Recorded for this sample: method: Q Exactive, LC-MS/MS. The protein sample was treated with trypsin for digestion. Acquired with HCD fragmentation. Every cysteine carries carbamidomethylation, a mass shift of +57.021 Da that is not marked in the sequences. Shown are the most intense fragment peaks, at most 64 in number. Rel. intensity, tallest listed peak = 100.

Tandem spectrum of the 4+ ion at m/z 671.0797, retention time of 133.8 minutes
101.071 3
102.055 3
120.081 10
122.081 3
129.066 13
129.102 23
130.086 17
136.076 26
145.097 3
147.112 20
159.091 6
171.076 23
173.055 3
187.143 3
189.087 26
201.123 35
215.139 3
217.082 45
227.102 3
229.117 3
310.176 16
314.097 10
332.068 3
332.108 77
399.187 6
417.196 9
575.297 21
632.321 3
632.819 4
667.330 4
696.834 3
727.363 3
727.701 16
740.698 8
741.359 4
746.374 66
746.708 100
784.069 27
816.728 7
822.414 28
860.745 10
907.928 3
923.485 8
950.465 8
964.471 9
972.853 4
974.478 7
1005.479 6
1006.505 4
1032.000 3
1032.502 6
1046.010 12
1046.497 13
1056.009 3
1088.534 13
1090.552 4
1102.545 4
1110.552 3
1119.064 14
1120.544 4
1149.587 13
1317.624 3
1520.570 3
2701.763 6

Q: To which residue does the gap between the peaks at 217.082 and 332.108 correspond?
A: Measured gap 115.026 versus residue mass 115.027: a match to aspartate (D).

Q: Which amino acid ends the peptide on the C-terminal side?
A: Lysine (K).

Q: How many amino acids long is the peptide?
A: Residue count: 23.

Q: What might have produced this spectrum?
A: TDDIGGLWRFQENPEEGRASIYK, very high, 99%

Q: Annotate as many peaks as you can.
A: 101.071 [imm Q] | 102.055 [imm E] | 120.081 [imm F] | 129.102 [y1-H2O] | 130.086 [y1-NH3] | 136.076 [imm Y] | 147.112 [y1] | 159.091 [imm W] | 189.087 [a2] | 201.123 [int. SI] | 217.082 [b2] | 227.102 [int. PE] | 229.117 [int. DI] | 310.176 [y2] | 314.097 [b3-H2O] | 332.108 [b3] | 575.297 [y10(2+)] | 632.321 [y11(2+)] | 632.819 [y11(2+) 13C] | 696.834 [y12(2+)] | 727.363 [y18(3+)] | 746.374 [y19(3+)] | 746.708 [y19(3+) 13C] | 784.069 [y20(3+)] | 822.414 [y21(3+)] | 860.745 [y22(3+)] | 923.485 [y8] | 1005.479 [y16(2+)] | 1090.552 [y18(2+)] | 1110.552 [y19-NH3(2+)] | 1119.064 [y19(2+)] | 1149.587 [y10]

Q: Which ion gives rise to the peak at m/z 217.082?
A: The peak at m/z 217.082 comes from b2, that is, the first 2 residues (TD), charge 1+.

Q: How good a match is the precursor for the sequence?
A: Since the calculated m/z is 671.0793, the error works out to +0.6 ppm.